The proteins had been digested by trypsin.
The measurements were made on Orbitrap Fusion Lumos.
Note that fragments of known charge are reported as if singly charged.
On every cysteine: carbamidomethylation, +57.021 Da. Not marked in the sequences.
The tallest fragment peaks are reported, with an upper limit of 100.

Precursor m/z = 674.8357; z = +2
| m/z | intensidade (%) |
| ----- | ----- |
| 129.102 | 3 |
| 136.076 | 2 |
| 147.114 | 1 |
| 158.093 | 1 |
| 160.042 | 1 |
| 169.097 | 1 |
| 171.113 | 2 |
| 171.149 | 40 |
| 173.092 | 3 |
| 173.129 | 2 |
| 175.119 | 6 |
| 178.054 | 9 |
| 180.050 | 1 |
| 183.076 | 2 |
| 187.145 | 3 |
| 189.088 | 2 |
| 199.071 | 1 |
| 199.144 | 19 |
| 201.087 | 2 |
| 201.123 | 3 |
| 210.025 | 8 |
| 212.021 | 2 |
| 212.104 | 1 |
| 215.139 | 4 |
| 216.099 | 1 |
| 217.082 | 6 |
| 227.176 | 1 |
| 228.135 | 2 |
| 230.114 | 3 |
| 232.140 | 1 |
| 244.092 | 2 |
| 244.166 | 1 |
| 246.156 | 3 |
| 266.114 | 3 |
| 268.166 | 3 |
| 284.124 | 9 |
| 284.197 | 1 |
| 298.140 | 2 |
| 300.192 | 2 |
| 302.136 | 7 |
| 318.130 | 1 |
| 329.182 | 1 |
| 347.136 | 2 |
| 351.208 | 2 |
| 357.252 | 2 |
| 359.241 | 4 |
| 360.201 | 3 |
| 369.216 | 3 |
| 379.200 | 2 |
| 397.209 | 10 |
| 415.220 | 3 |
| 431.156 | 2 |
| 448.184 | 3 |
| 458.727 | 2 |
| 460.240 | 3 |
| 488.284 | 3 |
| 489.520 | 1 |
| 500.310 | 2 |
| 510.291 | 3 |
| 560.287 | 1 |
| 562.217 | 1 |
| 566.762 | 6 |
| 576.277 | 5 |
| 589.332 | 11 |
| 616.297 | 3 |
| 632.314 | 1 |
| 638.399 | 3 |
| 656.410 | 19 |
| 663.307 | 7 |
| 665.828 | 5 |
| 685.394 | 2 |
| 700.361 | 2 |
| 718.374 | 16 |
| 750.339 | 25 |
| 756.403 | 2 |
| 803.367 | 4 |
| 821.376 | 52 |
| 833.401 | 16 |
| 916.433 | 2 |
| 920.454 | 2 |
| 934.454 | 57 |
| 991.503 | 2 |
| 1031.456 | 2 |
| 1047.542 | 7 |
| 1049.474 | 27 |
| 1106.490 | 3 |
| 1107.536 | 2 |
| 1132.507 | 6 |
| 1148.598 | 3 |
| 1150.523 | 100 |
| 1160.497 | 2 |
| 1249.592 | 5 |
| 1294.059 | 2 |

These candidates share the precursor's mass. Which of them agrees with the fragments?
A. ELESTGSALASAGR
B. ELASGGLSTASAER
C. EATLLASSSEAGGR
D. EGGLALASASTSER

The answer is C.

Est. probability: 0.99
What each peak is:
158.093  y1-17
173.092  a2
175.119  y1
183.076  b2-18
201.087  b2
232.140  y2
284.124  b3-18
302.136  b3
360.201  y4
397.209  b4-18
415.220  b4
458.727  y10-18(2+)
510.291  b5-18
576.277  y6
663.307  y7
665.828  prec-18(2+)
750.339  y8
803.367  y9-18
821.376  y9
934.454  y10
1047.542  y11
1148.598  y12
Probable second peptide in the scan: VVTDTDETELAR, 2+, precursor 674.83. Ions: b2 199.144, y2 246.156, b3 300.192, y3 359.241, y4 488.284, y5 589.332, y6 718.374, y7 833.401, y9 1049.474, y10 1150.523, y11 1249.592